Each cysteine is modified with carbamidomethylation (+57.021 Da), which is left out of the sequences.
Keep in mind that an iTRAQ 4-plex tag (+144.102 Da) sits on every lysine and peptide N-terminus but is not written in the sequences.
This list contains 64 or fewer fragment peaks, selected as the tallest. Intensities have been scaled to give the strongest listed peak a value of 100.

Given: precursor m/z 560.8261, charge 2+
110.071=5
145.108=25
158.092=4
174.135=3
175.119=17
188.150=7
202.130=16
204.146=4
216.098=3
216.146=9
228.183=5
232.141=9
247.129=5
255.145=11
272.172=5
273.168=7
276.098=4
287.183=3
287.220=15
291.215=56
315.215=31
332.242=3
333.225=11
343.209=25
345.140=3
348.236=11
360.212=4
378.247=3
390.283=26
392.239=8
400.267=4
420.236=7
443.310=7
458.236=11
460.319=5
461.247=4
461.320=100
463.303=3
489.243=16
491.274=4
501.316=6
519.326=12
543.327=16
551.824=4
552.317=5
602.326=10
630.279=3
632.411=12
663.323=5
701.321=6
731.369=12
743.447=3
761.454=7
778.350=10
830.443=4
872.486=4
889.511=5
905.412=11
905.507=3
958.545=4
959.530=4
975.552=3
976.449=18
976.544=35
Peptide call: SQELEVK (prob. 99%)
Mods: only the fixed ones
Theoretical neutral mass: 1119.6379 Da
Cleavages seen: 6 of 6
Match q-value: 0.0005
Protein: Cytoplasmic dynein 1 heavy chain 1 (Dync1h1, Q9JHU4)
Protein positions: 3224-3230
Precursor neutral mass: 1119.638 Da
Marked peaks:
y1 291.215
y2 390.283
whole tag 145.108
b3 489.243
b5 731.369
y4 632.411
y3 519.326
b4 602.326
b1 232.141
y5 761.454
y3-H2O 501.316
y6 889.511
precursor-NH3++ 552.317
a1 204.146
a3 461.247
y6-NH3 872.486
b6 830.443
precursor-H2O++ 551.824
y5-H2O 743.447

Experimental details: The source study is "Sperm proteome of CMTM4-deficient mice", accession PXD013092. Source organism: Mus musculus. Conditions of this sample: material: sperm; itraq mix: Cmtm4 knockout and wild type. enzyme=trypsin. Note that the instrument was Q Exactive.